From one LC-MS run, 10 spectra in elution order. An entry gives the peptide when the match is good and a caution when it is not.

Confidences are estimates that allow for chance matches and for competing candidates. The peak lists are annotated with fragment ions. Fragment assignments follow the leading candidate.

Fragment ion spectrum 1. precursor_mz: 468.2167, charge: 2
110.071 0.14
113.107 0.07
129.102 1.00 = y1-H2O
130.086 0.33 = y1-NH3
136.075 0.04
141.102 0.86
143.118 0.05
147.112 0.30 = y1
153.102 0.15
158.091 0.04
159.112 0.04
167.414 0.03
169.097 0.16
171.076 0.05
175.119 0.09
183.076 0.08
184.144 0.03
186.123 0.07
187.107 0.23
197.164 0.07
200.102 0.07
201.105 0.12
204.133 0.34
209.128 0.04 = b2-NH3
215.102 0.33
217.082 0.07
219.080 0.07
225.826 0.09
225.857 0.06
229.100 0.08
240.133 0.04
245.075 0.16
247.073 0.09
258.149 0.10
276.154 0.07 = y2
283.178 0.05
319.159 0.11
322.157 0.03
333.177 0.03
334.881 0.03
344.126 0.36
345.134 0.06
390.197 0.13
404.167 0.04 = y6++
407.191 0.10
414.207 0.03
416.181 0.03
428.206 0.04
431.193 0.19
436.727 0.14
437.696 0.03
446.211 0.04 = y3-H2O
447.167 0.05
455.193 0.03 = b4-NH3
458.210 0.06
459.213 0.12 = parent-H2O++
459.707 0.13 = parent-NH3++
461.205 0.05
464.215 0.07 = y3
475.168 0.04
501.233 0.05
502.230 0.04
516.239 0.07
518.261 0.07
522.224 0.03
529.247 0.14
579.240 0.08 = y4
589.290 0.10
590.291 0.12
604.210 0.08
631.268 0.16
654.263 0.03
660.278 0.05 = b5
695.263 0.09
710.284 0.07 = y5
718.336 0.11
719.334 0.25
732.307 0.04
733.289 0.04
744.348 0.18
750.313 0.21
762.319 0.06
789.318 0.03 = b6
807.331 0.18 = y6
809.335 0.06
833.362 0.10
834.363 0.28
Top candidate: KPMDM[Carbamidomethyl]EK, very low, 25%; or K[Carbamidomethyl]PMDMEK, very low, 20%; or KPMD[Carbamidomethyl]MEK, very low, 15%; or [Carbamidomethyl]-KPMDMEK, very low, 5%
These differ only in where the modification sits.
Neutral mass: 934.419 Da

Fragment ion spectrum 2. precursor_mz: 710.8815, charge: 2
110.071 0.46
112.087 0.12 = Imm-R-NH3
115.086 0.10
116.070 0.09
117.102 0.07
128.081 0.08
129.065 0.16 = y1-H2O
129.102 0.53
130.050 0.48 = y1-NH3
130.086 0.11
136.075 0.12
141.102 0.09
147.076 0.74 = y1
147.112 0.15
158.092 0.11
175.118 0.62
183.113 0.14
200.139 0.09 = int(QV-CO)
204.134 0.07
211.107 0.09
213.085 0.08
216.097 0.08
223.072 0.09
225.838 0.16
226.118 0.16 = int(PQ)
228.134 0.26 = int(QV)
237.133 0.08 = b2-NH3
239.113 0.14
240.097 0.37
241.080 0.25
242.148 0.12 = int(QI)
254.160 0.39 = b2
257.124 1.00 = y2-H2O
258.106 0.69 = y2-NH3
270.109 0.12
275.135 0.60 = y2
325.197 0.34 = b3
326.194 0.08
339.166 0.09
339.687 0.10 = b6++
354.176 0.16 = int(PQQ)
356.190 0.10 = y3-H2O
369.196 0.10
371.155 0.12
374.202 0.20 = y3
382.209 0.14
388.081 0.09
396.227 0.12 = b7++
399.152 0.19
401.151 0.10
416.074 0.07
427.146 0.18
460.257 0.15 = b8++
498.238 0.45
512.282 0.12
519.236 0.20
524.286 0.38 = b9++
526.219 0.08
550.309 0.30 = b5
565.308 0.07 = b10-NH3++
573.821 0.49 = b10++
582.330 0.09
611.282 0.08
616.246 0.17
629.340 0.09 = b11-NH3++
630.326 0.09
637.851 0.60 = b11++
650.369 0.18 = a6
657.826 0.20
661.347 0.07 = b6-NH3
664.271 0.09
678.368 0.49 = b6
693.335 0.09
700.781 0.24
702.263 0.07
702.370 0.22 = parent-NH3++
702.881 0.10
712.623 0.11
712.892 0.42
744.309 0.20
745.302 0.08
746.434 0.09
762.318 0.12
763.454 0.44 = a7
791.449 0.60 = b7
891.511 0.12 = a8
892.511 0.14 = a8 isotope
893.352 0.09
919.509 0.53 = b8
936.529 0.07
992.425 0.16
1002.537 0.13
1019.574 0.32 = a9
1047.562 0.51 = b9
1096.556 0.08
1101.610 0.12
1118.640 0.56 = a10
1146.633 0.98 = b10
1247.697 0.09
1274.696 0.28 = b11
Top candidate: RPAPQQIQQVQQ, very high, 98%
Explained intensity: 60%; Neutral mass: 1419.748 Da; Peptide ends: one end was not made by the enzyme; Order not shown by the fragments: R1-P2, P4-Q5

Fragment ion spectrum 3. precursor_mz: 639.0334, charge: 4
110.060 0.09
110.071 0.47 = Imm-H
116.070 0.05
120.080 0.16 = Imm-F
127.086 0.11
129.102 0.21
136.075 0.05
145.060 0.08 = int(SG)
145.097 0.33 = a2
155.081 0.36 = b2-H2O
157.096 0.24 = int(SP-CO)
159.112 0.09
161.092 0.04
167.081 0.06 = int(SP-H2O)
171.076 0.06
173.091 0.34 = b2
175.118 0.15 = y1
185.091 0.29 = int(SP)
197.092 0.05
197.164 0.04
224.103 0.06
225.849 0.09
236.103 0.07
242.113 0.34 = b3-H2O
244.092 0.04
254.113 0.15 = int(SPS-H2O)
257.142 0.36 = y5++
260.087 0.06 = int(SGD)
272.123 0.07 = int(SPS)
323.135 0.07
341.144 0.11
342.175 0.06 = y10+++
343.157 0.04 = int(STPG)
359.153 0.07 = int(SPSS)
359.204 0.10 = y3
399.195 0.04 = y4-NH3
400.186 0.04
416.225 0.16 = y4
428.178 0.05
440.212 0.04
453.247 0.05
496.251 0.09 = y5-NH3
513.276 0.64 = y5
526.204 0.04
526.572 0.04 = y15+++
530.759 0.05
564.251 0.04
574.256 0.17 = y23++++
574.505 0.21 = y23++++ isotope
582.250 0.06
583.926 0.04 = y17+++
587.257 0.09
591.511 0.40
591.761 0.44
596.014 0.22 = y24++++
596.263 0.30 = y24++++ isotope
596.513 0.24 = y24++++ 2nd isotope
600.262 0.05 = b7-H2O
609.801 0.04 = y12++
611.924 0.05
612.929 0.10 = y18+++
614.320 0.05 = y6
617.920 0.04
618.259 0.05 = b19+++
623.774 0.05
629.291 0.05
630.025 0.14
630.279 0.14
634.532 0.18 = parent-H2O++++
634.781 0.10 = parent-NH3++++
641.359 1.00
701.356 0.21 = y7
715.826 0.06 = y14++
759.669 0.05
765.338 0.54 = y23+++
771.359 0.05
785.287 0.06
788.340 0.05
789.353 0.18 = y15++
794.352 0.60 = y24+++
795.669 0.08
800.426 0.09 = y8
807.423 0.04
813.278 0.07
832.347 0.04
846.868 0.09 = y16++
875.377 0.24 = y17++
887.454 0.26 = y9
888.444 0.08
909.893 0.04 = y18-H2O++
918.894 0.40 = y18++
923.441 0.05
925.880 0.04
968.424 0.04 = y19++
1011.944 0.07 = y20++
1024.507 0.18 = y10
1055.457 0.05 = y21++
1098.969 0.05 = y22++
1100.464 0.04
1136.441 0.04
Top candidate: ATSPSSSVSGDFD[Dehydrated]DGHHSVSTPGPSR, low, 45%; or ATSPSSSVSGDFDD[Dehydrated]GHHSVSTPGPSR, low, 45%
These differ only in where the modification sits.
Neutral mass: 2552.104 Da

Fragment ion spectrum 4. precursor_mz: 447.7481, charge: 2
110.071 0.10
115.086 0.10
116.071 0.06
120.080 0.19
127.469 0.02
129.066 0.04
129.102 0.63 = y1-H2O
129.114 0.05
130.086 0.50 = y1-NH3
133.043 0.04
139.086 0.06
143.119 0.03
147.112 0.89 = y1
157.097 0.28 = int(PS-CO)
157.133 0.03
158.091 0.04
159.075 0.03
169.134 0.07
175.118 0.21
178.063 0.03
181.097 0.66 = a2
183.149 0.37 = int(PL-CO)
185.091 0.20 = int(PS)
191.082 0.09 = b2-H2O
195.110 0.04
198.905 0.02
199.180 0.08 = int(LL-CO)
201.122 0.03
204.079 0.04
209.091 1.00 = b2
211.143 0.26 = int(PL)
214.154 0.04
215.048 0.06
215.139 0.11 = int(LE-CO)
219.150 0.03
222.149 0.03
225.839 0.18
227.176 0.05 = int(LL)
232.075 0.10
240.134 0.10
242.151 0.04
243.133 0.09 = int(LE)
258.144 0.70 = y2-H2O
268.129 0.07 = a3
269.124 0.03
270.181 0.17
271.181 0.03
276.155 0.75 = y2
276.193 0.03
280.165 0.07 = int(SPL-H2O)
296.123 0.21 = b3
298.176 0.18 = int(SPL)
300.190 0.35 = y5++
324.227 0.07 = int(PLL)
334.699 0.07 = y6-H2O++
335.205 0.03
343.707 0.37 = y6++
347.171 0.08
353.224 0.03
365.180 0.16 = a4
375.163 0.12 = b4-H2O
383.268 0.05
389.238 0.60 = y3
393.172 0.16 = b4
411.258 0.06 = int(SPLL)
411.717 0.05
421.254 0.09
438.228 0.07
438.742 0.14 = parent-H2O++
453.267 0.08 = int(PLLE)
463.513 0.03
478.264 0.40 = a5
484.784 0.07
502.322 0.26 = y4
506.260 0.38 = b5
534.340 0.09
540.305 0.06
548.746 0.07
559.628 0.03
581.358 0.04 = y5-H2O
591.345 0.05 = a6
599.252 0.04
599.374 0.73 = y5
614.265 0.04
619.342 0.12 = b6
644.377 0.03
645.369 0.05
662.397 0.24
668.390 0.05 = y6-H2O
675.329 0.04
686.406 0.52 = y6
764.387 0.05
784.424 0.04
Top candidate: [Glu->pyro-Glu]-EPSPLLEK, moderate, 75%
Neutral mass: 893.482 Da

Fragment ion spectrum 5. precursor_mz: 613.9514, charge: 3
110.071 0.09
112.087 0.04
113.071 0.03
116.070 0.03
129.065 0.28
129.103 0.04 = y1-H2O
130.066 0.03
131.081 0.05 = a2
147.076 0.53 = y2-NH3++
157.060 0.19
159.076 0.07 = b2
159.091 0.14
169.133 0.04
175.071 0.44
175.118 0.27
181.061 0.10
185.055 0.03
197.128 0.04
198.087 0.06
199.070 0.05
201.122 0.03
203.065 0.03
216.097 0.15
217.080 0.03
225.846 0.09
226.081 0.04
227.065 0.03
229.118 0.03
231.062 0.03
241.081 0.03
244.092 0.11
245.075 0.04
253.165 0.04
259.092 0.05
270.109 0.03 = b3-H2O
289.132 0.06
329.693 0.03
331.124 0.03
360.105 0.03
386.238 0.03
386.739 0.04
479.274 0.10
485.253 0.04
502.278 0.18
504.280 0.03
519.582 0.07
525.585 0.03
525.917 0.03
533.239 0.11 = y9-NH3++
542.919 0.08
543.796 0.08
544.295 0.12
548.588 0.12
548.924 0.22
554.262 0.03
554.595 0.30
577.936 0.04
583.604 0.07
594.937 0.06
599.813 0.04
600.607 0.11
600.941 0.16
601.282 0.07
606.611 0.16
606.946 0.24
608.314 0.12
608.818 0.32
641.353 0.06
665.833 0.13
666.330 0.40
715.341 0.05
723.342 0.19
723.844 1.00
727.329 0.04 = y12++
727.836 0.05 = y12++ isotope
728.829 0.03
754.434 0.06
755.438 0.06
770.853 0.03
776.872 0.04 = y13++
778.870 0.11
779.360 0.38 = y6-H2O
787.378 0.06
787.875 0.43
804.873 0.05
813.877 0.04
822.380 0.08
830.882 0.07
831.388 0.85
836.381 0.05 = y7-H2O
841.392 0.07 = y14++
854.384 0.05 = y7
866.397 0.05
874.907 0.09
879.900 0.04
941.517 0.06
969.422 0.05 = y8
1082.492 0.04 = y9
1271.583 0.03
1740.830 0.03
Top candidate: ASEVEEILDGN[Deamidated]DEKYK, low, 50%
Neutral mass: 1838.832 Da

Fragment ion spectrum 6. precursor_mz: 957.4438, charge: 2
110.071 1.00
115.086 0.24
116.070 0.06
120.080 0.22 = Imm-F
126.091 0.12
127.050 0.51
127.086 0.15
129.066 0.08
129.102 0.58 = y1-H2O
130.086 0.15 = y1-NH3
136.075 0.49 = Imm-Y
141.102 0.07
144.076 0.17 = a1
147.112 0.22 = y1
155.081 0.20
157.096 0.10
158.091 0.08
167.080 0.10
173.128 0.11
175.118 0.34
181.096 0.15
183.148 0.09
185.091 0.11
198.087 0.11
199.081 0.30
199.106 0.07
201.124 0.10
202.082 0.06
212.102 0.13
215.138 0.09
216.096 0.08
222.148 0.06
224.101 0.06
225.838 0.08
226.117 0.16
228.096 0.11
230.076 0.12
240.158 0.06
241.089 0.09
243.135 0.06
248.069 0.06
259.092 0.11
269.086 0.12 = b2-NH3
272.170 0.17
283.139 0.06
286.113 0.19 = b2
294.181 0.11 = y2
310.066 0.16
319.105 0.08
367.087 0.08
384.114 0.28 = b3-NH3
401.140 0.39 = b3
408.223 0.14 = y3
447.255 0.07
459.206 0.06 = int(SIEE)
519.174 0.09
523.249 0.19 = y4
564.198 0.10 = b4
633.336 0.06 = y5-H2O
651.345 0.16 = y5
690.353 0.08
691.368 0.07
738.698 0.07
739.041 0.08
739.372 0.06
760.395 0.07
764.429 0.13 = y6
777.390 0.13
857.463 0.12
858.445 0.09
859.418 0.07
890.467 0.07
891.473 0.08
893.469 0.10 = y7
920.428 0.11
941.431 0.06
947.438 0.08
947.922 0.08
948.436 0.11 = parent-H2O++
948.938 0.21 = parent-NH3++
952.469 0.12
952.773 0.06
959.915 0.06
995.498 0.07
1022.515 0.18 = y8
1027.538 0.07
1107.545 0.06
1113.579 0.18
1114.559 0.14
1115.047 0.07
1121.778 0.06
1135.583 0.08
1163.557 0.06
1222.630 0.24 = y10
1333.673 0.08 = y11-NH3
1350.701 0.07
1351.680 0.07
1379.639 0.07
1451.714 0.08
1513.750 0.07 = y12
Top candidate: [Carbamidomethyl]-NNDYQSIEELKDNFK, moderate, 70%
Neutral mass: 1912.873 Da

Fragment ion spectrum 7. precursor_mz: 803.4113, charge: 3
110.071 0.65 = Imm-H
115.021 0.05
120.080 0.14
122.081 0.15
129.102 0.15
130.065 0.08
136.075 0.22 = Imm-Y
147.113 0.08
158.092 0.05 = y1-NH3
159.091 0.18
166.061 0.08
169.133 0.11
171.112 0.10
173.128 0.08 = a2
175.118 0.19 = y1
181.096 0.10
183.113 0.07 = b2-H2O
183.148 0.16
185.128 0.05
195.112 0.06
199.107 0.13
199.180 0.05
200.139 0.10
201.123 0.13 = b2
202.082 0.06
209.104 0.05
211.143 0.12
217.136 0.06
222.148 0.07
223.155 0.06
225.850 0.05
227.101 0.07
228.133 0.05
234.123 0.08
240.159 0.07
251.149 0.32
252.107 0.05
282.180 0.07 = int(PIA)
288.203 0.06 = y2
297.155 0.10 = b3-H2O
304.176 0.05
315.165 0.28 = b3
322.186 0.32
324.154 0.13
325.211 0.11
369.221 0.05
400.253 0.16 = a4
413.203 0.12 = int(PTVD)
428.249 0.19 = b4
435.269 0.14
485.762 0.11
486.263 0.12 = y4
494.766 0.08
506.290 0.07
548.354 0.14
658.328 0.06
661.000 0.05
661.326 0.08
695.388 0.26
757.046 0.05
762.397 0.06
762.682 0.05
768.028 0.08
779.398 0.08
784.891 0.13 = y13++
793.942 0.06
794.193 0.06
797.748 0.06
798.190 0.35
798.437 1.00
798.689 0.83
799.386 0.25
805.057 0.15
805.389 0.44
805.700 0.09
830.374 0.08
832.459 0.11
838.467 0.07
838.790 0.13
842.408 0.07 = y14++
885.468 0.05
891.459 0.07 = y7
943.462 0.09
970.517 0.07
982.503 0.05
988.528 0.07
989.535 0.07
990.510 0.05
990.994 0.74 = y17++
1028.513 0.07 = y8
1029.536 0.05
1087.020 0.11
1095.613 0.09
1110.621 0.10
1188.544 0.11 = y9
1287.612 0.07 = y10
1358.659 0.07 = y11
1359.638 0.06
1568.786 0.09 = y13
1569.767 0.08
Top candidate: LSNLPTVDPIAVC[Carbamidomethyl]HELYN[Ammonia-loss]TIR, moderate, 70%
Neutral mass: 2407.212 Da

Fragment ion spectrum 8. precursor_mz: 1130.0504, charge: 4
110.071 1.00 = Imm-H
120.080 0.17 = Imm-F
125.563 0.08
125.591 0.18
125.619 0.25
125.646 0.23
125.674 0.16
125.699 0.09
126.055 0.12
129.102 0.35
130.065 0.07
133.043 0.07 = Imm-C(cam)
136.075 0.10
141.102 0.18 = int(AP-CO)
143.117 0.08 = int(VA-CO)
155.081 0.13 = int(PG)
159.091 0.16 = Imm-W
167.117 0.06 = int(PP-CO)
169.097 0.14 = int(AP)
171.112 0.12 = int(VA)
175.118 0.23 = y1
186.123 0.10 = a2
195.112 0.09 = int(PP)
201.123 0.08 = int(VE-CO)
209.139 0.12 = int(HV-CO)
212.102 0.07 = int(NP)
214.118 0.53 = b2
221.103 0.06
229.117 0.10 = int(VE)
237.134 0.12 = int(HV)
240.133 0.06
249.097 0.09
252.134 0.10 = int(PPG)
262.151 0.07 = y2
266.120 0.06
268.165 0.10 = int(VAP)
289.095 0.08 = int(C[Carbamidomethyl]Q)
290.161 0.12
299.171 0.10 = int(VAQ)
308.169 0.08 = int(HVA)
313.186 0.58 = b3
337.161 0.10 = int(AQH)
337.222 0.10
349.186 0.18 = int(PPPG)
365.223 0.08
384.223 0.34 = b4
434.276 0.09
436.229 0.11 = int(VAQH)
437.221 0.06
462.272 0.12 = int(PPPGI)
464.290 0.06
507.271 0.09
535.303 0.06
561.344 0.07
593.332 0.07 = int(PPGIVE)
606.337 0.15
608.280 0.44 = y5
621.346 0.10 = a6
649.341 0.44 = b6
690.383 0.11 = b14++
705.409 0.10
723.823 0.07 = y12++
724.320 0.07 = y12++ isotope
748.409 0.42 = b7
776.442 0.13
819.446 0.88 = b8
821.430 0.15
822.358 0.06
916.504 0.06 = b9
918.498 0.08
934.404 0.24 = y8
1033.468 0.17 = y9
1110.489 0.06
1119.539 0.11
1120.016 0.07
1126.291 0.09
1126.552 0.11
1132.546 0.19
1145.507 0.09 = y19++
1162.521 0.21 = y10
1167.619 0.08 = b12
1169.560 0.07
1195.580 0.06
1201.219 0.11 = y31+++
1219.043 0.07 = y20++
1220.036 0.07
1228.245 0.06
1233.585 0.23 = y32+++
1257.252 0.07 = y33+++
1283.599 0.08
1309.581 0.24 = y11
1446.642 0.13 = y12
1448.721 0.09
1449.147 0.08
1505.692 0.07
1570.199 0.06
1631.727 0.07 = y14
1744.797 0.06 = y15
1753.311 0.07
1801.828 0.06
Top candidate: [Carbamyl]-AVVAQHVAPPPGIVEIDSEKFAC[Carbamidomethyl]QWLNAHFEVNPDC[Carbamidomethyl]SVSR, high, 90%
Explained intensity: 68%; Neutral mass: 4516.172 Da; Order not shown by the fragments: A1-V2, Q5-H6, P10-G12, I13-V14, E15-K20, A22-W25, N27-A28, N33-D35, C36-V38

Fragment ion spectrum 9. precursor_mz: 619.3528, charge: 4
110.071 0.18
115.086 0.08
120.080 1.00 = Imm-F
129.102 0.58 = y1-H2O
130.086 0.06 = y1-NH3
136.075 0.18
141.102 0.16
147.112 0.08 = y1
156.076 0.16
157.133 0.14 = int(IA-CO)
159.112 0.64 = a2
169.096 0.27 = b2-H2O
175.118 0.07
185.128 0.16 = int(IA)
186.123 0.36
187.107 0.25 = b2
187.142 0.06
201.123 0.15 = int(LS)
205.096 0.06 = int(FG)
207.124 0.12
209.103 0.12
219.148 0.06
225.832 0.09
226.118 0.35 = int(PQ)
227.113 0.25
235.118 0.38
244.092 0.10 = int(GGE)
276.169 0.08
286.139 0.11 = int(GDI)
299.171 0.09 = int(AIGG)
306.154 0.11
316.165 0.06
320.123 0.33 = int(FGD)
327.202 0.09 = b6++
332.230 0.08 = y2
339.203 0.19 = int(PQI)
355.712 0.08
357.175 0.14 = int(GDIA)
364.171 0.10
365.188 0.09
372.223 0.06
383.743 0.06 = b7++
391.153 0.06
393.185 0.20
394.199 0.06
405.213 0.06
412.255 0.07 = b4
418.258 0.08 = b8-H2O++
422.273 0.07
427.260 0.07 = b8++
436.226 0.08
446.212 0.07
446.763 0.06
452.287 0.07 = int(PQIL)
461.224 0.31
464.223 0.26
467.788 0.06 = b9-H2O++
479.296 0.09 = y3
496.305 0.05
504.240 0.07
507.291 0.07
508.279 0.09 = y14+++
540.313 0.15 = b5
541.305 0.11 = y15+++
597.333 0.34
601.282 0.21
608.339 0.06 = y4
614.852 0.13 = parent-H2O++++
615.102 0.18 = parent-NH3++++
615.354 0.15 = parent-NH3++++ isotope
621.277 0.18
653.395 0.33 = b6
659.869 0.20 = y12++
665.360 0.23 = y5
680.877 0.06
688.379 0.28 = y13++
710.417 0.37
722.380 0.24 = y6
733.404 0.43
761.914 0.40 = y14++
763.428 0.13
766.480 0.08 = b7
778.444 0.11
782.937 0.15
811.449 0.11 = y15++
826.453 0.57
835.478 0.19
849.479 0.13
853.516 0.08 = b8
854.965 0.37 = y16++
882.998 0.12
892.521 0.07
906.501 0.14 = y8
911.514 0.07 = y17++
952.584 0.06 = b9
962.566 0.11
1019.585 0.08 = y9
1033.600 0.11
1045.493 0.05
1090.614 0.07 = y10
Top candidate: SVKPQILSVFGDIALAIGGEFK[Carbamidomethyl]K, moderate, 75%
Neutral mass: 2473.382 Da

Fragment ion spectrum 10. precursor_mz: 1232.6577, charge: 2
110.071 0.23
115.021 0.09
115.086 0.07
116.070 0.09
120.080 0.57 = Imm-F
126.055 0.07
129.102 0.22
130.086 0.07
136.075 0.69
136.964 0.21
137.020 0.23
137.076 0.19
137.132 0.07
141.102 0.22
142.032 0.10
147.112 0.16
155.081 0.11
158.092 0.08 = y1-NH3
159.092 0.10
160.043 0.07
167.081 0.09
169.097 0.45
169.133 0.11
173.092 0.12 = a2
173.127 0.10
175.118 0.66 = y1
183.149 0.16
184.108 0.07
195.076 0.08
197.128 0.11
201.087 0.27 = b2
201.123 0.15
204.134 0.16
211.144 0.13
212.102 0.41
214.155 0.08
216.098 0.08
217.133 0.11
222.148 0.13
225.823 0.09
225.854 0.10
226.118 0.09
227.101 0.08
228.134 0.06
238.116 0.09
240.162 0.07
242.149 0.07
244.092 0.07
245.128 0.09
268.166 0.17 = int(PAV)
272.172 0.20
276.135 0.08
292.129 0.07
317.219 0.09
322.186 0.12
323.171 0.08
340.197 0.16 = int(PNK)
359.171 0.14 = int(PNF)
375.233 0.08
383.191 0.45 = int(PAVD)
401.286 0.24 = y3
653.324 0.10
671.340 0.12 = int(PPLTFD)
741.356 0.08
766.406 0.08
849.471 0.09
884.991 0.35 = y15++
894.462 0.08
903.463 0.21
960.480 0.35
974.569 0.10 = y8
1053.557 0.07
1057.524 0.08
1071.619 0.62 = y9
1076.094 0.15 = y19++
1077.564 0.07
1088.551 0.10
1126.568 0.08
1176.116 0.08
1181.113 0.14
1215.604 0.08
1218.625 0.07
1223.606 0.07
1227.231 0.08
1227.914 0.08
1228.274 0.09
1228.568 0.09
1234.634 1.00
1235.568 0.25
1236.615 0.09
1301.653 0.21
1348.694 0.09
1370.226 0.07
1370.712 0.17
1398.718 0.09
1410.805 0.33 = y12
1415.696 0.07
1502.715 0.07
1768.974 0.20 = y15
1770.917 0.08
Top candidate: AEIPAVDPNFPNKPPLTFDIIR, high, 85%
Explained intensity: 29%; Neutral mass: 2463.301 Da; Peptide ends: one end was not made by the enzyme; Order not shown by the fragments: A1-E2, P4-D7, P8-F10, P11-K13, P15-D19

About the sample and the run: Taxon: Homo sapiens. Peptides were produced with trypsin as the protease. The peptide ions were fragmented by HCD; the mass spectrometer was Q Exactive.